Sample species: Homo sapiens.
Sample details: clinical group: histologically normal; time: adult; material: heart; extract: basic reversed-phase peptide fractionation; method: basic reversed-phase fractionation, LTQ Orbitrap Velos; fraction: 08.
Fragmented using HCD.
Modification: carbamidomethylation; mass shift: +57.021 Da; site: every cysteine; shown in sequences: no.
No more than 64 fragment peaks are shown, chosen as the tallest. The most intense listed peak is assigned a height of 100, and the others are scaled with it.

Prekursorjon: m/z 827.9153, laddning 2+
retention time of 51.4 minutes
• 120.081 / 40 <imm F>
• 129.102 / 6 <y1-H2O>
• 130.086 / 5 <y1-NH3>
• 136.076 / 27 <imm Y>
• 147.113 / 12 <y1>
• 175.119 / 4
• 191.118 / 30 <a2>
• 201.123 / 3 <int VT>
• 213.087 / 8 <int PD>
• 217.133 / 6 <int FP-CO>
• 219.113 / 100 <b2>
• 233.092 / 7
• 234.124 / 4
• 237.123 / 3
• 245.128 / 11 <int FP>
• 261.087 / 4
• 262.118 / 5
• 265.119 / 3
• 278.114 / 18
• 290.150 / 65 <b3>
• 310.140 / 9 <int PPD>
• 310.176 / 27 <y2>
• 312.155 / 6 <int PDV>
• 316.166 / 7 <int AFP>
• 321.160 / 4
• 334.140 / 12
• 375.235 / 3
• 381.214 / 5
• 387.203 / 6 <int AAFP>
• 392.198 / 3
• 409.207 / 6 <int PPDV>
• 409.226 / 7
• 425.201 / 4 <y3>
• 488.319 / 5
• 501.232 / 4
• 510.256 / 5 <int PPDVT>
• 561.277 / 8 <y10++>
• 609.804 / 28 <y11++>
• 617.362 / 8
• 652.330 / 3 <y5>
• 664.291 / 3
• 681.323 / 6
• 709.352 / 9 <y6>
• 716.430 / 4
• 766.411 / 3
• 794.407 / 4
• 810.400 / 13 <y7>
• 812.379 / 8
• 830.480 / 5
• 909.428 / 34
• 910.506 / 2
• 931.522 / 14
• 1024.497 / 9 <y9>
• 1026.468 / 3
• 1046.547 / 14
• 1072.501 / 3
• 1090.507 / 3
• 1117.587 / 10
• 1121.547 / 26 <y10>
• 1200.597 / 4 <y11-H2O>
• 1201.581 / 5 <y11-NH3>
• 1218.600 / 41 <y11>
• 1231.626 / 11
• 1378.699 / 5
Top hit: FAAFPPDVTGNLDYK
Confidence: 0.99
Modified residues: none
Error: +7.4 ppm
Explained intensity: 69%
Backbone bonds with an ion: 11 of 14
Organism: Homo sapiens
Measured neutral mass: 1653.816 Da
Residues whose order the peaks leave open: F1-A2, D7-V8, N11-L12